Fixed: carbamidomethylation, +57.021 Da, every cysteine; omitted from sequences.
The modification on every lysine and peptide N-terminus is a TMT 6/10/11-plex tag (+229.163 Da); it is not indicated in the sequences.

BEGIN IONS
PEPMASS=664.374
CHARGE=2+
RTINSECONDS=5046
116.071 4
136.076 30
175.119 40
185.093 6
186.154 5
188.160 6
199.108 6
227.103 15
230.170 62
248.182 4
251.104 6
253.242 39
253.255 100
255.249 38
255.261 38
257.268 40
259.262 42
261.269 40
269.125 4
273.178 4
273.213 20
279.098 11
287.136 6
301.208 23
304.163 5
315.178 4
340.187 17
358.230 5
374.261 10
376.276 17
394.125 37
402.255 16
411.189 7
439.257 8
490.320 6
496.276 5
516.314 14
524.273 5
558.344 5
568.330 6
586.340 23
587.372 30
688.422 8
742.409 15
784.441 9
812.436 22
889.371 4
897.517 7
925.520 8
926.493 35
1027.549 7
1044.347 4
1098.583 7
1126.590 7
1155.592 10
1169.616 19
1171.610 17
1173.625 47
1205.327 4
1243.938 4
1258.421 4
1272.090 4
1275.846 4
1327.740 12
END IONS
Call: ATPSPELVER (confidence 0.99)
Mods: only the fixed ones | Formula: C55[13C]4H99N14[15N]O19 | Calculated monoisotopic mass: 1326.7346 Da | Explained intensity: 35% | Bonds covered: 7 of 9 | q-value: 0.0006 | Protein match: Symplekin (MGAL_10B033410, A0A8B6D5Q5) | Protein's organism: Mytilus galloprovincialis | Precursor neutral mass: 1326.733 Da | Stretches of unproven order: P3-S4, P5-E6
Marked peaks: y1 (175.119), y2 (304.163), y4 (516.314), y6 (742.409), y8 (926.493), y9 (1027.549), b1 (301.208), b2 (402.255), b4 (586.340), b6 (812.436), b7 (925.520), y2-NH3 (287.136), b4-H2O (568.330), a1 (273.213), a2 (374.261), a4 (558.344), a6 (784.441), precursor (1327.740), internal PEL (340.187), internal PSPE (411.189), internal PELV (439.257), internal PSPEL (524.273), intact tag (230.170)

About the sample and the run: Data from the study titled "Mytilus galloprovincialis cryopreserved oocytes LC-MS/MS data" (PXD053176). The origin of the sample is Mytilus galloprovincialis. The sample: material: oocytes; multiplexed conditions: seawater control, DMSO 1.5 M, ethylene glycol 1.5 M, each cryoprotectant with flash freezing or monitored slow freezing; fraction: 2. Proteolytic enzyme: trypsin. Recorded on LTQ Orbitrap Elite.